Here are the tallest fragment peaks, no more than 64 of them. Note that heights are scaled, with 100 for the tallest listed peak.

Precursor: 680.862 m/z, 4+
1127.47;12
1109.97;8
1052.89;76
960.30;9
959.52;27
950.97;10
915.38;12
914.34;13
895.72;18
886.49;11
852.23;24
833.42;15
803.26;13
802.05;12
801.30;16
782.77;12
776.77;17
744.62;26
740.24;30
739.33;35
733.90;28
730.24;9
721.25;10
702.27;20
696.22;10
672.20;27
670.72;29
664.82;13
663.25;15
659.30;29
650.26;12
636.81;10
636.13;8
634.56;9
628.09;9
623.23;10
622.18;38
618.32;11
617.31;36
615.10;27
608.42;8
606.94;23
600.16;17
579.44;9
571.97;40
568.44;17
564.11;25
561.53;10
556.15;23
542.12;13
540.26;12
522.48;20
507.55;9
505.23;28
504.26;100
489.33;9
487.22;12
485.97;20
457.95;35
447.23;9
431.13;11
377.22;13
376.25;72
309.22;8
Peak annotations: 376.25 y1 | 377.22 y1 isotope | 485.97 b6++ | 487.22 y2-NH3 | 504.26 y2 | 505.23 y2 isotope | 606.94 b8++ | 608.42 y9-H2O++ | 617.31 y3 or y9++ | 670.72 b9++ | 801.30 b11++ | 803.26 y5 | 852.23 b12++ | 895.72 b13++ | 959.52 b14++ | 1052.89 b16++
Peptide: [TMT6plex]-EIHDFVLEQFNTSQGELQK[TMT6plex]
Assignment confidence: 0.99
Modifications: a TMT 6/10/11-plex tag on the N-terminus and a TMT 6/10/11-plex tag on K19
Chemical formula: C116[13C]8H192N28[15N]2O38
Theoretical neutral mass: 2719.4223 Da
Explained intensity: 40%
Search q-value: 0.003
From protein: Phosphatidylinositol 4-kinase alpha (PI4KA, P42356)
Protein positions: 398-416
Stretches of unproven order: E1-V6, L7-E8, F10-N11, G15-E16

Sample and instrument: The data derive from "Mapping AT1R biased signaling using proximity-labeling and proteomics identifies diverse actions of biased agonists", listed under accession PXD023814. The analysed material came from Homo sapiens. Digested with trypsin. MS2 fragmentation method: CID. The fragment scans are low resolution (about ±0.5 m/z).